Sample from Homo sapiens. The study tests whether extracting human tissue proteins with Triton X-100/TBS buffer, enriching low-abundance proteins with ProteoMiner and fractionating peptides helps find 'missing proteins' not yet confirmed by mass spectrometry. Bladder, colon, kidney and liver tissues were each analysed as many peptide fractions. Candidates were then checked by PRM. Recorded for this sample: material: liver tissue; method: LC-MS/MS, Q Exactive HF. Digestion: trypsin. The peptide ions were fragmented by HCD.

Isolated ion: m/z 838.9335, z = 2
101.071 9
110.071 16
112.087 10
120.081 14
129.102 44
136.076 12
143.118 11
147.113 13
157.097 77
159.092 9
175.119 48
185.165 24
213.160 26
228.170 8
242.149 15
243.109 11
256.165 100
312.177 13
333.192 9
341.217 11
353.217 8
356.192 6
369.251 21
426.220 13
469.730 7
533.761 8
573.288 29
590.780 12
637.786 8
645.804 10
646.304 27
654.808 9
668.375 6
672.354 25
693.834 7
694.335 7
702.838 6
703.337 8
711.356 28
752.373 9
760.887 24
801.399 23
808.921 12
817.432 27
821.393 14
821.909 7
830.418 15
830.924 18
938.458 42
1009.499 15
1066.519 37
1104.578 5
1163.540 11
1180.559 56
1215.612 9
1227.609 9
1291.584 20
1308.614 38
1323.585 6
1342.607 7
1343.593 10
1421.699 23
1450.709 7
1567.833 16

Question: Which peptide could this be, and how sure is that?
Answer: [Carbamyl]-IVLQNGAHEVFNHR (99%)

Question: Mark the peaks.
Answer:
| m/z | ion |
|---|---|
| 175.119 | y1 |
| 312.177 | y2 |
| 426.220 | y3 |
| 573.288 | y4 |
| 672.354 | y5 |
| 801.399 | y6 |
| 938.458 | y7 |
| 469.730 | y7^2+ |
| 1009.499 | y8 |
| 1066.519 | y9 |
| 533.761 | y9^2+ |
| 1180.559 | y10 |
| 590.780 | y10^2+ |
| 1308.614 | y11 |
| 654.808 | y11^2+ |
| 1421.699 | y12 |
| 711.356 | y12^2+ |
| 760.887 | y13^2+ |
| 157.097 | b1 |
| 256.165 | b2 |
| 369.251 | b3 |
| 668.375 | b6 |
| 1104.578 | b10 |
| 1163.540 | y10-17 |
| 1291.584 | y11-17 |
| 645.804 | y11-18^2+ |
| 646.304 | y11-17^2+ |
| 702.838 | y12-17^2+ |
| 752.373 | y13-17^2+ |
| 129.102 | a1 |
| 228.170 | a2 |
| 830.418 | p-17^2+ |
| 185.165 | internal VL-28 |
| 213.160 | internal VL |
| 242.149 | internal LQ |
| 243.109 | internal QN |
| 341.217 | internal VLQ |
| 356.192 | internal LQN |
| 101.071 | Q immonium |
| 110.071 | H immonium |
| 112.087 | R-17 immonium |
| 120.081 | F immonium |
| 703.337 | y12-17^2+ 13C |
| 830.924 | p-17^2+ 13C |

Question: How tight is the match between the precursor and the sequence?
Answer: From the calculated m/z, 838.9344, an error of -1.1 ppm follows.

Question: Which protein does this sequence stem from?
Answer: Quinone oxidoreductase (CRYZ, Q08257), residues 188 to 201.

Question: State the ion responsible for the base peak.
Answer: The signal at m/z 256.165 corresponds to b2, namely the first 2 residues (IV), charge 1+.